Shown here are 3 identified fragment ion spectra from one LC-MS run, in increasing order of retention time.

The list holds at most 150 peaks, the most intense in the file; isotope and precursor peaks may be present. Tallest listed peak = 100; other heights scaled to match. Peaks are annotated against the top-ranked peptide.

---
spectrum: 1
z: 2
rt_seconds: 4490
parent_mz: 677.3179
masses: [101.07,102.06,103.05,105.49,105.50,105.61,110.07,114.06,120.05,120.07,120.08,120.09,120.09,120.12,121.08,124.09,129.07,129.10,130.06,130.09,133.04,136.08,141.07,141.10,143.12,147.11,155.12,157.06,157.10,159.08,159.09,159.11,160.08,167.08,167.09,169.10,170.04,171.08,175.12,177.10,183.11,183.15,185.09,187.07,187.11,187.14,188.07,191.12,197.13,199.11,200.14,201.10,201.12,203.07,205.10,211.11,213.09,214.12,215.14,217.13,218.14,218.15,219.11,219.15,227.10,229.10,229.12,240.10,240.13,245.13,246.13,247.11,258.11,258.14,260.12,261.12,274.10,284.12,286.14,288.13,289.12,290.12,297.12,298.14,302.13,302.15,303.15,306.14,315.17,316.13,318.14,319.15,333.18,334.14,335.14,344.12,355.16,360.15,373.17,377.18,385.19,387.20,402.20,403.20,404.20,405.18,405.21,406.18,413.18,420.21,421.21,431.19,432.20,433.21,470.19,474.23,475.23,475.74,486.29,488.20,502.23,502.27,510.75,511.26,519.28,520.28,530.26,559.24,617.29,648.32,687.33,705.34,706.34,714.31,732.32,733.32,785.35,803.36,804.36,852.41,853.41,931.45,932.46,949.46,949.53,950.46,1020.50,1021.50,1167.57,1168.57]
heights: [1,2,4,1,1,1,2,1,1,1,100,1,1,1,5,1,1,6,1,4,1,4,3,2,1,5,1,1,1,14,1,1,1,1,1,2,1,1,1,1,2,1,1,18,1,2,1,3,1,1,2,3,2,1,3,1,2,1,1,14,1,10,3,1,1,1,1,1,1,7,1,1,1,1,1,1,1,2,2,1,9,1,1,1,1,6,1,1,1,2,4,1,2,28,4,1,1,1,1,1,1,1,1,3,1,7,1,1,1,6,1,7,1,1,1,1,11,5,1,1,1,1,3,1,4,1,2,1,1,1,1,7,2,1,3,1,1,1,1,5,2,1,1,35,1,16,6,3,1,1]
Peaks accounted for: y1 147.11; y2 218.15; y3 333.18; y4 420.21; y5 519.28; y6 648.32; y7 705.34; y8 852.41; y9 949.46; y9++ 475.23; y10 1020.50; y10++ 510.75; y11 1167.57; b2 187.07; b3 334.14; b4 405.18; b5 502.23; y1-H2O 129.10; y1-NH3 130.09; y2-H2O 200.14; y2-NH3 201.12; y3-H2O 315.17; y4-H2O 402.20; y7-H2O 687.33; y9-H2O 931.45; b3-H2O 316.13; a2 159.08; a3 306.14; a4 377.18; a5 474.23; AP-CO internal 141.10; VS-CO internal 159.11; AP internal 169.10; FG-CO internal 177.10; VS internal 187.11; AF-CO internal 191.12; SD internal 203.07; FG internal 205.10; EV-H2O internal 211.11; PF-CO internal 217.13; AF internal 219.11; EV internal 229.12; PF internal 245.13; SDA internal 274.10; VSD-H2O internal 284.12; GEV internal 286.14; VSD internal 302.13; PFG internal 302.15; GEVS internal 373.17; AFAP internal 387.20; PFGE internal 431.19; FGEV internal 433.21; PFGEV internal 530.26; PFGEVS internal 617.29; Imm-E 102.06; Imm-F 120.08; a2 M+1 160.08; b2 M+1 188.07; PF-CO internal M+1 218.14; y2 M+1 219.15; PF internal M+1 246.13; PFG internal M+1 303.15; b3 M+1 335.14; b4 M+1 406.18; y4 M+1 421.21; PFGE internal M+1 432.20; y9++ M+1 475.74; y10++ M+1 511.26; y5 M+1 520.28; y7 M+1 706.34; y8 M+1 853.41; y9-H2O M+1 932.46; y9 M+1 950.46; y10 M+1 1021.50; y11 M+1 1168.57
Likeliest peptide: DAFAPFGEVSDAK
Assignment confidence: secure, 99%
Share of listed intensity explained: 82%

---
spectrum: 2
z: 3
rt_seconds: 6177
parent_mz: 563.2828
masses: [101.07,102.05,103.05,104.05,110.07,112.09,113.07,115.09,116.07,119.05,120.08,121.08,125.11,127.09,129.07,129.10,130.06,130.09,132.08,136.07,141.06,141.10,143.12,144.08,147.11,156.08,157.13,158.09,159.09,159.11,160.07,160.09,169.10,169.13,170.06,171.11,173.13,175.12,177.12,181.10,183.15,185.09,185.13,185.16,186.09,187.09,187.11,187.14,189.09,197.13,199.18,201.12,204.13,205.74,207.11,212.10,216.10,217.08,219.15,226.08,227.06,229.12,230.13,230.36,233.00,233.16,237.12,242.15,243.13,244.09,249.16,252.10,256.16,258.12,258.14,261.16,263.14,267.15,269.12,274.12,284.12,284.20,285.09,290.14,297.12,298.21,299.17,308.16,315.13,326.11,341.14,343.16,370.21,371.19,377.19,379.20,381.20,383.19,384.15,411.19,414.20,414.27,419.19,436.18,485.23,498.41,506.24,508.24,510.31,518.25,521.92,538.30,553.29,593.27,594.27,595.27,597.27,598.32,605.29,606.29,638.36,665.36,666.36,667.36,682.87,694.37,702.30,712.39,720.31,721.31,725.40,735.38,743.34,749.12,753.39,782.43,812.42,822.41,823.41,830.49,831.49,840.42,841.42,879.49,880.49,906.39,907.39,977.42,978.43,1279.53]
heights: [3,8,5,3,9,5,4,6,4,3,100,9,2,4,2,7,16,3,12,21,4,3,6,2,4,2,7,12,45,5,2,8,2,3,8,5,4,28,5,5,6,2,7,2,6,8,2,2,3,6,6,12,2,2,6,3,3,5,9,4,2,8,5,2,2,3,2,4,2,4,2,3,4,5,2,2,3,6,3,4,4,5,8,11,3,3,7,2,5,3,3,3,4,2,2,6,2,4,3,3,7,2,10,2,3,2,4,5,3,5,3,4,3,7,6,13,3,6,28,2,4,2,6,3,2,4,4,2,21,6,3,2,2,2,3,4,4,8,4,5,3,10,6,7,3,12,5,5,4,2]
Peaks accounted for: y1 175.12; y2 290.14; y3 419.19; y4 518.25; y5 605.29; y6 720.31; y7 906.39; y8 977.42; b2 229.12; b3 343.16; b4 414.20; b6 598.32; b8 782.43; y1-NH3 158.09; y6-H2O 702.30; b7-NH3 694.37; a2 201.12; AIA internal 256.16; ENA-H2O internal 297.12; IAL internal 298.21; NAI internal 299.17; ENA internal 315.13; NAIA internal 370.21; Imm-E 102.05; Imm-R-NH3 112.09; Imm-W 159.09; Imm-W M+1 160.09; y5 M+1 606.29; y6 M+1 721.31; y7 M+1 907.39; y8 M+1 978.43
Likeliest peptide: VENAIALAWDSVEDR
Assignment confidence: secure, 99%
Share of listed intensity explained: 32%

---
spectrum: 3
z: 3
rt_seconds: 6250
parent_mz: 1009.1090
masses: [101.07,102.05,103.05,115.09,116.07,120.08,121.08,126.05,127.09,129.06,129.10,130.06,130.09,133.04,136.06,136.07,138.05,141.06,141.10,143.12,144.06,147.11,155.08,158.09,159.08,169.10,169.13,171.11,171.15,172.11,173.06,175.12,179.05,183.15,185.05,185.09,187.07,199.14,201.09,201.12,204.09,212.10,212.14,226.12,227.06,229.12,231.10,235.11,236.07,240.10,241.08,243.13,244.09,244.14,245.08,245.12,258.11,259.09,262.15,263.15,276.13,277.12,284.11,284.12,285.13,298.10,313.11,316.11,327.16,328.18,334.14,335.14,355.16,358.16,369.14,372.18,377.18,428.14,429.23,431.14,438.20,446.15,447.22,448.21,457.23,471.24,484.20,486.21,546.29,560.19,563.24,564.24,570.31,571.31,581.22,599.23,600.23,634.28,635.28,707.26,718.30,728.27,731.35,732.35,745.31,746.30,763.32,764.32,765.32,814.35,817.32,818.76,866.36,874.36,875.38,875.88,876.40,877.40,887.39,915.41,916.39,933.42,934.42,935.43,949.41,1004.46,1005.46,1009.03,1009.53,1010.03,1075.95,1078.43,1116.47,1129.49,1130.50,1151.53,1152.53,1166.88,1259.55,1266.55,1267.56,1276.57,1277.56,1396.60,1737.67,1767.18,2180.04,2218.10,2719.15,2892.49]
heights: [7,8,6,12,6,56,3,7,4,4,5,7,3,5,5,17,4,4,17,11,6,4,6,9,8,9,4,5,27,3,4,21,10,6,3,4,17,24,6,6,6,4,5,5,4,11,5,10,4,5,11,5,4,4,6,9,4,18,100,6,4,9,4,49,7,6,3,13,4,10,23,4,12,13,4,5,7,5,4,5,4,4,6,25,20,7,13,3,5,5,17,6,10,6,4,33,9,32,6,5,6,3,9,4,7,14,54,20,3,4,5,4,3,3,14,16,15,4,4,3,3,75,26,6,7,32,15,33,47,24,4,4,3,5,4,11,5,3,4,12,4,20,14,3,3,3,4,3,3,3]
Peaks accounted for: y1 175.12; y2 262.15; y3 377.18; y4 448.21; y5 563.24; y6 634.28; y7 763.32; y8 876.40; y9 933.42; y10 1004.46; y11 1151.53; y12 1266.55; y17++ 875.38; b2 199.14; b3 328.18; b4 457.23; b5 570.31; b8 887.39; b11 1129.49; b12 1276.57; y1-NH3 158.09; y2-H2O 244.14; y2-NH3 245.12; y7-H2O 745.31; y7-NH3 746.30; y9-H2O 915.41; y9-NH3 916.39; y17-H2O++ 866.36; a2 171.15; a4 429.23; GA-CO internal 101.07; GA internal 129.06; PA-CO internal 141.10; GI-CO internal 143.12; AD-CO internal 159.08; PA internal 169.10; GI internal 171.11; DG internal 173.06; AD internal 187.07; AE internal 201.09; IS internal 201.12; ED-H2O internal 227.06; VE internal 229.12; EE-CO internal 231.10; EE-H2O internal 241.08; EI internal 243.13; DGA internal 244.09; ED internal 245.08; ADA internal 258.11; EE internal 259.09; FAG internal 276.13; PAD internal 284.12; DAE-H2O internal 298.10; DAE internal 316.11; DFA internal 334.14; PADA internal 355.16; VEE internal 358.16; EEI internal 372.18; DAED internal 431.14; VEEI internal 471.24; PADAE internal 484.20; PADAED internal 599.23; Imm-E 102.05; Imm-F 120.08; Imm-F M+1 121.08; y2 M+1 263.15; PAD internal M+1 285.13; DFA internal M+1 335.14; y5 M+1 564.24; b5 M+1 571.31; PADAED internal M+1 600.23; y6 M+1 635.28; y7 M+1 764.32; y7 M+2 765.32; y17++ M+1 875.88; y8 M+1 877.40; y9 M+1 934.42; y9 M+2 935.43; y10 M+1 1005.46; b11 M+1 1130.50; y11 M+1 1152.53; y12 M+1 1267.56; b12 M+1 1277.56
Likeliest peptide: VVEEISDDGANFPADAEDFAGIEADADSR
Assignment confidence: secure, 99%
Share of listed intensity explained: 73%

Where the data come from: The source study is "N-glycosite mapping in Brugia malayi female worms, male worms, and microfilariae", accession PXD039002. Source species: Brugia malayi. The sample: material: microfilariae; time: microfilariae; treatment: PNGase F deglycosylation in 18O water; extract: total tryptic peptides (no enrichment). The digestion used trypsin. The spectra come from Q Exactive, and fragmentation was by HCD.